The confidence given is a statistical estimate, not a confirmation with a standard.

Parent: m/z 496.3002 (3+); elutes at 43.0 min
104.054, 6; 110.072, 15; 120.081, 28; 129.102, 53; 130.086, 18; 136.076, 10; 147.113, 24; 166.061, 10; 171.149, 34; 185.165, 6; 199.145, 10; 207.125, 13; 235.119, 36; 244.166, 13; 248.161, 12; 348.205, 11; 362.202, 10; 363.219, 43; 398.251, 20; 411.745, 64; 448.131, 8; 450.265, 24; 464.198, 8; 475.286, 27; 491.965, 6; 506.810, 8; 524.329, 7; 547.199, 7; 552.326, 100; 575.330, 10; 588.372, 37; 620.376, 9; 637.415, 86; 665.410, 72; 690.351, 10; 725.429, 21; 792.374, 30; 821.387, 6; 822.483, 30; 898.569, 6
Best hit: RALGPGIPHIINTK
Est. probability: 0.99
Theoretical neutral mass: 1485.8780 Da
Precursor error: +0.5 ppm
Precursor neutral mass: 1485.879 Da
Residues whose order the peaks leave open: R1-G4, P5-G6
Fragment annotation: immonium H at 110.072, y1-H2O at 129.102, y1-NH3 at 130.086, y1 at 147.113, int. PH-CO at 207.125, int. PH at 235.119, y2 at 248.161, int. IPH at 348.205, y3 at 362.202, y6(2+) at 363.219, b4 at 398.251, y7(2+) at 411.745, b9(2+) at 450.265, y4 at 475.286, b10(2+) at 506.810, a6 at 524.329, b6 at 552.326, int. PHIIN at 575.330, y5 at 588.372, b12(2+) at 620.376, a7 at 637.415, b7 at 665.410, y6 at 725.429, y7 at 822.483

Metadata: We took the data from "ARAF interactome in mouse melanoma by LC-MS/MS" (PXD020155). The sample was sourced from Mus musculus. Sample conditions: strain: NRAS-mutated mouse melanoma cells; material: cultured melanoma cells; medium: HAM F-12 with 10% fetal bovine serum; extract: anti-ARAF immunoprecipitation, on-bead tryptic digest. Proteins were cut into peptides with trypsin. Instrument and fragmentation method: Q Exactive HF-X, HCD.